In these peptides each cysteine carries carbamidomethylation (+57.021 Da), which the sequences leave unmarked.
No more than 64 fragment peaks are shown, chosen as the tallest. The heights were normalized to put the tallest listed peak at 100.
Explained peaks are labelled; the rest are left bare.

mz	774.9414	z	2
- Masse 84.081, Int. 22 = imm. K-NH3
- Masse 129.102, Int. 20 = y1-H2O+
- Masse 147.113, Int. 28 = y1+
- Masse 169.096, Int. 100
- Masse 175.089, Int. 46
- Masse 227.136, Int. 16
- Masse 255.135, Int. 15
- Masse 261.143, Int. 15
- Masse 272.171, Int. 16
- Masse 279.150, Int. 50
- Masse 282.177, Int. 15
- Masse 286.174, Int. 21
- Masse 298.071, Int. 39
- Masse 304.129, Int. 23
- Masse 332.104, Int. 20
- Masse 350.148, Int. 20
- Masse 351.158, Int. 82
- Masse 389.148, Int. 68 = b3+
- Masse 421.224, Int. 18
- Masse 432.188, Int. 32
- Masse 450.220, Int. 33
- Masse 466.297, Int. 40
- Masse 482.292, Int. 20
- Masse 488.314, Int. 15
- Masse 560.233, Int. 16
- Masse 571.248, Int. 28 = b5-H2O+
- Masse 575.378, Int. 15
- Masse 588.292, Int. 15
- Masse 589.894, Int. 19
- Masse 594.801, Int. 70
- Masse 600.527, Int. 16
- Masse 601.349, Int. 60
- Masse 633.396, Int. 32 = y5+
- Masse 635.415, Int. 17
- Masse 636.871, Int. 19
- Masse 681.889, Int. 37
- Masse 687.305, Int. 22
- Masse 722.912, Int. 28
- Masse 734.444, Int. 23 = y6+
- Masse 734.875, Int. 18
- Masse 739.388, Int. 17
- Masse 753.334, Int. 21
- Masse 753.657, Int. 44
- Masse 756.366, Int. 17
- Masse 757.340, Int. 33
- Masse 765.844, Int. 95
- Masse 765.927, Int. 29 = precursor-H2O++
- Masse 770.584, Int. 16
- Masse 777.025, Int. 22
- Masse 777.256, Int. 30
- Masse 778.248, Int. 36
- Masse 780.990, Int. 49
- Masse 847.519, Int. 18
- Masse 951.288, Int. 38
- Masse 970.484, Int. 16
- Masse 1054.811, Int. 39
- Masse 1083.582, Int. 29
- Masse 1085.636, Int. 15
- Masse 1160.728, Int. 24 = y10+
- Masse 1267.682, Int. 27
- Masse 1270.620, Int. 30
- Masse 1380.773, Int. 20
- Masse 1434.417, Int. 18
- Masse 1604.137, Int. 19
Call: DICISLLTLPYLK - highly likely, 90%
Theoretical neutral mass: 1547.8633 Da
Bond coverage: 4 of 12
Organism: Equus caballus
Neutral mass: 1547.868 Da

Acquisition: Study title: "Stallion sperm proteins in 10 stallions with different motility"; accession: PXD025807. The origin of the sample is Equus caballus. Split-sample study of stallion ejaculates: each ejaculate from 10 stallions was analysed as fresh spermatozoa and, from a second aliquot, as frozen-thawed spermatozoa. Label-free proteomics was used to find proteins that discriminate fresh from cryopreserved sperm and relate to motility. The sample: material: spermatozoa; method: reversed-phase UHPLC, positive ESI, Q-TOF, auto MS/MS, label-free. Digest: trypsin. The peptide ions were fragmented by CID.